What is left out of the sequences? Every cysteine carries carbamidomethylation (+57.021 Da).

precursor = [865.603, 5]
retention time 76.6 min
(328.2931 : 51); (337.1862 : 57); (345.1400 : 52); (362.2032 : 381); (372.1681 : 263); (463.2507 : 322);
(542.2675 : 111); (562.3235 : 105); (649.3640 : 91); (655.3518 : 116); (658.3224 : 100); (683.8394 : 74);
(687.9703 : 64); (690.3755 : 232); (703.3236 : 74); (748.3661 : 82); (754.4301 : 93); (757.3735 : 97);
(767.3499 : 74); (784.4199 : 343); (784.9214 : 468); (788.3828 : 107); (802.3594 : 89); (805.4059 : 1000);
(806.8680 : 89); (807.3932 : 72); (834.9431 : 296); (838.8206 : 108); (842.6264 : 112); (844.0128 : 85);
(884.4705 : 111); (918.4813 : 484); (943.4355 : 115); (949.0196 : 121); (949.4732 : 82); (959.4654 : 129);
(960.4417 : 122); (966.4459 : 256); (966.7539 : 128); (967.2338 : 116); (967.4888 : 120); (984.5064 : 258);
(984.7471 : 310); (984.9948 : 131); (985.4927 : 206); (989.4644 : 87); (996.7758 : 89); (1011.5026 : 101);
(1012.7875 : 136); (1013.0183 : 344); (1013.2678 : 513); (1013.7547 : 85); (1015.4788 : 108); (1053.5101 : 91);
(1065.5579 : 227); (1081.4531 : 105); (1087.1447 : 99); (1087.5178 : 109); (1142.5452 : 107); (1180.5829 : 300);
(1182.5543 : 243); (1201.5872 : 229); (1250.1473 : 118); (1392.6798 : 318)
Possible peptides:
#1 SHFGLIVGDSQ[+0.9840]HSFPFSGDETNHASATSTQDFLDQVTSQK	50%
#2 SHFGLIVGDSQHSFPFSGDETNHASATSTQDFLDQVTSQK via the M+1 peak	25%
#3 SHFGLIVGDSQHSFPFSGDETN[+0.9840]HASATSTQDFLDQVTSQK	5%
#4 something else	20%
Species: Homo sapiens
Observed mass: 4322.979 Da
Labelled peaks (top candidate): 345.14 internal ETN, 362.20 y3, 372.17 b3, 463.25 y4, 542.27 b5, 562.32 y5, 655.35 b6, 690.38 y6, 748.37 b14-H2O(2+), 754.43 b7, 788.38 y7-NH3, 805.41 y7, 918.48 y8, 943.44 b27(3+), 1065.56 y9, 1087.14 b31(3+), 1142.55 b11, 1180.58 y10, 1392.68 y12-NH3

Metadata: The sample derives from Homo sapiens. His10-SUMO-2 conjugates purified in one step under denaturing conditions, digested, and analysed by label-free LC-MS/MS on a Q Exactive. Proteins were proteolysed with trypsin. Dissociation method: HCD.